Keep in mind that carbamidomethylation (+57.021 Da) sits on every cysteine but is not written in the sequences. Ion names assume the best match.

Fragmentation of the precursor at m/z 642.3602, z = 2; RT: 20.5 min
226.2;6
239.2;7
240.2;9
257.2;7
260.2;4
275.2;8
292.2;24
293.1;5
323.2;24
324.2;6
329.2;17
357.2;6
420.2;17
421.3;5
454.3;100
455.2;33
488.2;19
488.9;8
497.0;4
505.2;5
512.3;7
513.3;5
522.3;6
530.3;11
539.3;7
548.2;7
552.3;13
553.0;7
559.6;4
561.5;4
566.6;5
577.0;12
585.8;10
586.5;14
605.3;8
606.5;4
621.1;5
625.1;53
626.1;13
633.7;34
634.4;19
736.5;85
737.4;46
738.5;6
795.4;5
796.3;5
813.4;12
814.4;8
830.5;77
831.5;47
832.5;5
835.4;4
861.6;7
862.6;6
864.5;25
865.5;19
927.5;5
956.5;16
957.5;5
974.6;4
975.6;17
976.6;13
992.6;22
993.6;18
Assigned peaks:
454.3: y4
736.5: y7
830.5: b7
831.5: b7 13C
737.4: y7 13C
633.7: p-H2O 2+
455.2: y4 13C
864.5: y8
323.2: b5 2+
292.2: b2
992.6: y9
993.6: y9 13C
975.6: y9-NH3
420.2: b3
976.6: y9-NH3 13C
577.0: b10 2+
813.4: b7-NH3
530.3: b4-H2O
814.4: b7-NH3 13C
275.2: b2-NH3
548.2: b4
357.2: y3
927.5: b8
421.3: b3 13C
974.6: y9-H2O
260.2: y2
497.0: y9 2+
Shortlist:
#1 YQQKPGQPPKL	99%
PTMs: none; Calculated mass: 1282.7034 Da; Error: +1.9 ppm; Intensity explained: 66%; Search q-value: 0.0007; Protein: Immunoglobulin kappa variable 4-1 (IGKV4-1, P06312); Location: 62-72; Species: Homo sapiens

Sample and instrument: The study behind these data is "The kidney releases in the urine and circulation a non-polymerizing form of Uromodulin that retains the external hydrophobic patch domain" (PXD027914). Sample: Homo sapiens. Experimental condition: method: Orbitrap Fusion Lumos, chymotrypsin digest, CID. Protease used: chymotrypsin. For these spectra the fragmentation method was CID. Fragments were measured at unit resolution, so match them within 0.5 m/z.